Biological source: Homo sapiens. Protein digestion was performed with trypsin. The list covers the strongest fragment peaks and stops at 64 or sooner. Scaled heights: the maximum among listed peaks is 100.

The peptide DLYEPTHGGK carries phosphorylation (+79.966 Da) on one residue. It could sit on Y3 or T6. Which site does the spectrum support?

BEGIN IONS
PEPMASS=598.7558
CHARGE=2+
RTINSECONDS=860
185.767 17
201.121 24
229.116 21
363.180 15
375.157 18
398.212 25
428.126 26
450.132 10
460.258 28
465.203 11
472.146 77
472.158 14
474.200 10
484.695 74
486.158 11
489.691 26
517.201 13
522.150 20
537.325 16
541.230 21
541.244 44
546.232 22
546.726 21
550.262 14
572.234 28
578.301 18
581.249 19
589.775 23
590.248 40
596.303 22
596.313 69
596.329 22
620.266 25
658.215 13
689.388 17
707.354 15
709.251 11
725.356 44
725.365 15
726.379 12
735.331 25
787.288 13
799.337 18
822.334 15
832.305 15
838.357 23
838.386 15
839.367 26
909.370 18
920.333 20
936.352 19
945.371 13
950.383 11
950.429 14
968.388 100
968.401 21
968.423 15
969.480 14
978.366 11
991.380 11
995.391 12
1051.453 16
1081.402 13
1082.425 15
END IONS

Ion evidence (b3 at 472.146, y6 at 596.313 and y7 at 725.356) fits Y3, not T6. The modification is assigned to Y3: DLY[Phospho]EPTHGGK.

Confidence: 98%
Peak annotations:
ion	m/z
a2	201.121
b2	229.116
y7 2+	363.180
y4	398.212
b3	472.146
y8 2+	484.695
y9 2+	541.244
y6-H2O	578.301
prec-NH3 2+	590.248
y6	596.313
y7-H2O	707.354
y7	725.356
b7	936.352
y8-H2O	950.383
y8	968.388